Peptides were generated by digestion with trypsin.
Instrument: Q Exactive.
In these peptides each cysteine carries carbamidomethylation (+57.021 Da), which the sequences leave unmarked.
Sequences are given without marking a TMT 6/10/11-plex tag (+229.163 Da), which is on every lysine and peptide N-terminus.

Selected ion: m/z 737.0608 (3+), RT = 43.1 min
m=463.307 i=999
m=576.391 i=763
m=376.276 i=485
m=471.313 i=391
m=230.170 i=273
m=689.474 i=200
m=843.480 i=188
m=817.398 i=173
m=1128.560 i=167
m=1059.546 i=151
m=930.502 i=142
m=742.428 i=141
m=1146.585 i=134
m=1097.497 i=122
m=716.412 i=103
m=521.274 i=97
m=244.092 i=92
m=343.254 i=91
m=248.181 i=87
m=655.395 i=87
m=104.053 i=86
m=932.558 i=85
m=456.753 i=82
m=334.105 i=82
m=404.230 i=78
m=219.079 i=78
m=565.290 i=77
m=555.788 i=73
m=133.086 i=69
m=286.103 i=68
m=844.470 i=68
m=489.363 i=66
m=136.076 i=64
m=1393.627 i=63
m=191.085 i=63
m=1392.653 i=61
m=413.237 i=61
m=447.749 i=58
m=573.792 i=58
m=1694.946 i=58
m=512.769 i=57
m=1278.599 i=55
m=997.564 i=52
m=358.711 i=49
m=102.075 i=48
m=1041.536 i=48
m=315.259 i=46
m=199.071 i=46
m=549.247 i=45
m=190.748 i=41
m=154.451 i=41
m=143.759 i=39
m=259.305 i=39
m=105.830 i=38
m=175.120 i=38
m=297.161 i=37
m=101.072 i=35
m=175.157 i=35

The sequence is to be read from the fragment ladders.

Precursor m/z 737.0608, charge 3+, neutral mass 2208.161 Da.

y-ion series, C-terminus onward, starting at 19.018 (water plus a proton):
y1 376.276: +357.258 = K(+229.16)
y2 463.307: +87.031 = S
y3 576.391: +113.084 = L/I
y4 689.474: +113.083 = L/I
y6 932.558: +243.084 = perhaps D + Q, or E + N, or G + W (order unknown)
Difference between MH+ and the last y ion: 1276.61 = an open gap

Series: b; read from: N-terminus; start: a proton (1.007):
b1 343.254: +342.247 = L/I with the terminal +229.16
b2 471.313: +128.059 = Q
b4 655.395: +184.082 = perhaps P + S (order unknown)
b5 742.428: +87.033 = S
b6 843.480: +101.052 = T
b7 930.502: +87.022 = S
b8 1059.546: +129.044 = E
b9 1146.585: +87.039 = S
b11 1392.653: +246.068 = perhaps D + M (order unknown)

b 1146.585 plus y 932.558 differs from the neutral mass plus two protons by 131.03 = M
b 1392.653 plus y 932.558 differs from the neutral mass plus two protons by 115.04 = D
b 1392.653 plus y 689.474 differs from the neutral mass plus two protons by 128.05 = Q

Partial sequence: LQ<184.082>STSESMDQLLSK. Each L may be isoleucine.

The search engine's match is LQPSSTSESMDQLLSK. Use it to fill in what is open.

PS accounts for the 184.082 gap (calc. 184.085).
Total: 2208.171 Da calculated, 2208.161 Da from the precursor.

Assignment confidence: 99%
Assigned peaks:
101.072	immonium Q
104.053	immonium M
191.085	SM-CO internal
219.079	SM internal
230.170	intact tag
244.092	DQ internal
315.259	a1
334.105	SMD internal
343.254	b1
376.276	y1
463.307	y2
471.313	b2
576.391	y3
655.395	b4
689.474	y4
742.428	b5
843.480	b6
930.502	b7
932.558	y6
1041.536	b8-H2O
1059.546	b8
1128.560	b9-H2O
1146.585	b9
1392.653	b11